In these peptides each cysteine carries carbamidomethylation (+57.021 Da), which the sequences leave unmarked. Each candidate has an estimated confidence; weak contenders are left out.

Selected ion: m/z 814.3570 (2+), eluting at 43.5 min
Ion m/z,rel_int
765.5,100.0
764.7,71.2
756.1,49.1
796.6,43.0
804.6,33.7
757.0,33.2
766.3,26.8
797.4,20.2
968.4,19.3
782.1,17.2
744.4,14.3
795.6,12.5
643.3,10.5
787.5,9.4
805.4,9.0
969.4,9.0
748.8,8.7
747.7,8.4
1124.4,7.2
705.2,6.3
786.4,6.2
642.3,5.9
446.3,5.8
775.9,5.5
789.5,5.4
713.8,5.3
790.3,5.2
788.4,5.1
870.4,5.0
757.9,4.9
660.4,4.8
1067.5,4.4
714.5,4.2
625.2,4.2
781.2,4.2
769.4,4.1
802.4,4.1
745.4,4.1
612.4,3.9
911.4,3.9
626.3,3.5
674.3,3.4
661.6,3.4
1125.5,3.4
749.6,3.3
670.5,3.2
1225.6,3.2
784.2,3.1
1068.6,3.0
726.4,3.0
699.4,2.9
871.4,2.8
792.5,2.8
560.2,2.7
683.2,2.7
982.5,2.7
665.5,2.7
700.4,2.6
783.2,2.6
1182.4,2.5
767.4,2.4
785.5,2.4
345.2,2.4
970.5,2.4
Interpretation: NSSNTGVGS[+79.9663]PSNTIGR, probable; alternatively NSSNTGVGSPS[+79.9663]NTIGR, unlikely
Localization is not certain.
Protein match: CLIP-associating protein 1 (Clasp1, Q80TV8)
Location: 1080-1095
Order taken from the database: N1-N4, P10-S11, I14-R16
Peak assignments (first sequence): y(3) = 345.2, y(4) = 446.3, y(5) = 560.2, b(7)-H2O = 642.3, b(7)-NH3 = 643.3, b(7) = 660.4, y(7)-H2O = 726.4, y(7) = 744.4, y(7) 13C = 745.4, prec-H3PO4 2+ = 765.5, b(9)-H3PO4 = 786.4, y(9)-H3PO4 = 870.4, y(9)-H3PO4 13C = 871.4, y(8) = 911.4, y(9) = 968.4, y(10) = 1067.5, y(11) = 1124.4, y(11) 13C = 1125.5, b(12) = 1182.4, y(12) = 1225.6

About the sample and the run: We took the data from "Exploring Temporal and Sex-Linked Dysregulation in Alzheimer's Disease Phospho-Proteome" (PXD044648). The biological source of the sample is Mus musculus. Global hippocampal phosphoproteome profiling of the 5XFAD familial Alzheimer's disease mouse model versus wild-type mice across three ages (three, six and nine months) with equal numbers of males and females. These runs belong to the nine-month time point. Sample details: material: hippocampus; time: 9 months of age; extract: TiO2-enriched phosphopeptides. Enzyme: trypsin. The measurements used LTQ Orbitrap Elite as the mass spectrometer and CID for fragmentation. Fragment m/z values are accurate only to about 0.5.